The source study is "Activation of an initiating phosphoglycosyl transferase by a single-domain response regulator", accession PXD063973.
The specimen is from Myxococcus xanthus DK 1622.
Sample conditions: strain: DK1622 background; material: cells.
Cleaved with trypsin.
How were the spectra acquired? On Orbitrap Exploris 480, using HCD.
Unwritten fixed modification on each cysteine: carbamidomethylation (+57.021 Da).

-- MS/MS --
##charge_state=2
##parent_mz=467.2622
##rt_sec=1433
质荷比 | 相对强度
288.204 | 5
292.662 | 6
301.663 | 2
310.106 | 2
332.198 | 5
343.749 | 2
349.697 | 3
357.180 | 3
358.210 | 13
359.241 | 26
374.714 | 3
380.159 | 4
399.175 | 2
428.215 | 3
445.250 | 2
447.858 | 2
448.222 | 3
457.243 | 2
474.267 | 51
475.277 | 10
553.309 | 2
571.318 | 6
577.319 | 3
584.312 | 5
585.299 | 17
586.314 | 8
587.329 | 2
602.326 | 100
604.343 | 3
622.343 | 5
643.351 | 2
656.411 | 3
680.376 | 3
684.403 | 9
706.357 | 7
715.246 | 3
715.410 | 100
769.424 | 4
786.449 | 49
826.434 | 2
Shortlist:
- FAIQDAIR (prob. 0.99)
Formula: C42H68N12O12
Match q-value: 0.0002
Protein match: Uncharacterized protein (MXAN_6698, Q1CXQ8)
Organism: Myxococcus xanthus
Neutral mass: 932.510 Da
Explained peaks:
y2 288.204
y5-18(2+) 292.662
y5(2+) 301.663
b3 332.198
y6-17(2+) 349.697
internal-IQD 357.180
y6(2+) 358.210
y3 359.241
internal-AIQD 428.215
y4-17 457.243
y4 474.267
y5-18 584.312
y5-17 585.299
y5 602.326
y6 715.410
y7-17 769.424
y7 786.449